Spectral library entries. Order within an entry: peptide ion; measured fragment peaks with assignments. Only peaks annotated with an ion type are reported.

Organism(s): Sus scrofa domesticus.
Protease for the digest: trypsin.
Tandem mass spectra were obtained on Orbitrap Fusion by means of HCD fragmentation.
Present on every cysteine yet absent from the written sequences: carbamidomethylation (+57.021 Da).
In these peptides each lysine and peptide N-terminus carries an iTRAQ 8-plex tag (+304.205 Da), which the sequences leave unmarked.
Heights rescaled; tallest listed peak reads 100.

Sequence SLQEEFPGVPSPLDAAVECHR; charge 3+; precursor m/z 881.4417
110.072  16 immonium H | 155.082  39 PG internal |
157.097  25 GV internal | 167.081  11 PS-H2O internal |
175.119  29 y1+ | 183.149  35 PL-CO internal |
185.093  13 PS internal | 211.144  12 PL internal |
254.151  11 PGV internal | 312.180  9 y2+ |
326.172  28 PLD internal | 392.241  22 b1+ |
397.207  10 PLDA internal | 468.248  9 PLDAA internal |
472.210  19 y3+ | 487.315  7 b2-H2O+ |
505.326  25 b2+ | 584.289  20 y10++ |
601.252  20 y4+ | 633.385  38 b3+ |
700.322  23 y5+ | 734.431  9 a4+ |
762.428  41 b4+ | 771.355  25 y6+ |
842.395  54 y7+ | 891.469  100 b5+ |
957.423  43 y8+ | 1010.541  22 a6+ |
1020.524  7 b6-H2O+ | 1038.538  65 b6+ |
1070.506  15 y9+ | 1167.562  31 y10+ |
1192.611  32 b8+ | 1254.586  10 y11+ |
1291.674  13 b9+ | 1351.644  55 y12+
ID confidence: high

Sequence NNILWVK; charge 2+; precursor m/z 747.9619
159.092  19 immonium W | 300.171  5 LW internal |
341.219  4 NIL internal | 391.256  5 a1+ |
419.251  51 b1+ | 451.313  79 y1+ |
505.300  15 a2+ | 516.268  8 b2-NH3+ |
533.294  100 b2+ | 550.383  37 y2+ |
618.383  38 a3+ | 629.353  8 b3-NH3+ |
646.379  85 b3+ | 731.469  10 a4+ |
736.463  29 y3+ | 739.449  9 p-NH3++ |
742.437  12 b4-NH3+ | 759.462  87 b4+ |
849.547  18 y4+ | 917.548  15 a5+ |
928.520  6 b5-NH3+ | 945.542  36 b5+ |
1044.610  18 b6+
ID confidence: high

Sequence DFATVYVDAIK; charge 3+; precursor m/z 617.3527
136.076  99 immonium Y | 215.102  8 VD internal |
235.145  21 VY-CO internal | 263.139  11 VY internal |
286.139  4 VDA internal | 378.166  14 YVD internal |
420.235  44 b1+ | 451.314  100 y1+ |
539.309  7 a2+ | 564.398  32 y2+ |
567.304  26 b2+ | 610.349  5 a3+ |
635.436  19 y3+ | 638.341  36 b3+ |
711.396  6 a4+ | 721.379  78 b4-H2O+ |
739.389  56 b4+ | 750.463  27 y4+ |
810.464  10 a5+ | 820.447  26 b5-H2O+ |
838.458  58 b5+ | 849.531  8 y5+ |
973.525  4 a6+ | 1001.520  22 b6+ |
1012.596  4 y6+ | 1215.614  5 b8+
ID confidence: high

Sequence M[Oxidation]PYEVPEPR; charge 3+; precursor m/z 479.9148
136.076  11 immonium Y | 158.093  13 y1-NH3+ |
175.119  70 y1+ | 249.637  6 y4++ |
255.145  42 y2-NH3+ | 272.172  100 y2+ |
390.166  16 PYE internal | 498.267  47 y4+ |
597.337  23 y5+ | 726.379  22 y6+ |
889.443  7 y7+ | 986.495  11 y8+
ID confidence: high

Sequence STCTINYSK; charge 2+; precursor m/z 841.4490
136.076  28 immonium Y | 392.239  94 b1+ |
433.304  17 y1-H2O+ | 451.314  98 y1+ |
475.277  24 b2-H2O+ | 493.289  40 b2+ |
538.345  76 y2+ | 625.327  29 a3+ |
653.319  40 b3+ | 701.411  49 y3+ |
726.373  37 a4+ | 736.356  55 b4-H2O+ |
754.366  98 b4+ | 815.455  56 y4+ |
832.446  21 p-H2O++ | 832.940  27 p-NH3++ |
839.452  36 a5+ | 849.441  21 b5-H2O+ |
867.450  71 b5+ | 928.535  20 y5+ |
981.493  100 b6+ | 1029.586  19 y6+ |
1144.548  34 b7+
ID confidence: high